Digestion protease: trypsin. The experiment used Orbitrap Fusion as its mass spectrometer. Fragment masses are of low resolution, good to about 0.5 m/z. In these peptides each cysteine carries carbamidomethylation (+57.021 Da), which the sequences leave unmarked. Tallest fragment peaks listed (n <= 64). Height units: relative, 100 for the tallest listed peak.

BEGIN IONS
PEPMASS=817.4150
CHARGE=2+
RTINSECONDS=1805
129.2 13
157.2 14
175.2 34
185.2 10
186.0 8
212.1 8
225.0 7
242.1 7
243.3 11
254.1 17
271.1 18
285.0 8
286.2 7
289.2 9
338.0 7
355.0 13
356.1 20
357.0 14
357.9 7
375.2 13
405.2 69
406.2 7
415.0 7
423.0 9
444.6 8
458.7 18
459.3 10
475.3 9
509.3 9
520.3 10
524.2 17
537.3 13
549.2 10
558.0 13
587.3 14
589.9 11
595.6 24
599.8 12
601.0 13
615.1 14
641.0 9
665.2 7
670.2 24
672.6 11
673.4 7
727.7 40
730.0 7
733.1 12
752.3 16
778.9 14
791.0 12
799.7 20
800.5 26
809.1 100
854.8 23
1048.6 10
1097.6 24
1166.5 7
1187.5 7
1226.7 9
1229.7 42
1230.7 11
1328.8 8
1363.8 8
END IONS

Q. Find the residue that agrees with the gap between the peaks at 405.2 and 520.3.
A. They sit 115.1 apart, and that matches aspartate (D) (residue mass 115.0).

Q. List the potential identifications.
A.
- NRHEHELVVDVMR, probability 0.99

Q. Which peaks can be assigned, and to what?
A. 405.2 is y3, 1229.7 is b10, 175.2 is y1, 1097.6 is y9, 271.1 is b2, 254.1 is b2-NH3, 157.2 is y1-H2O, 558.0 is b9²⁺, 537.3 is b4, 1230.7 is b10 iso1, 243.3 is a2, 520.3 is y4, 289.2 is y2-NH3, 509.3 is a4, 1226.7 is y10, 1363.8 is y11, 1328.8 is b11, 406.2 is y3 iso1

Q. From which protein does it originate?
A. isochorismate synthase (entC, I7G5C0), residues 212 to 224 (not unique: other genes encoding it, 1).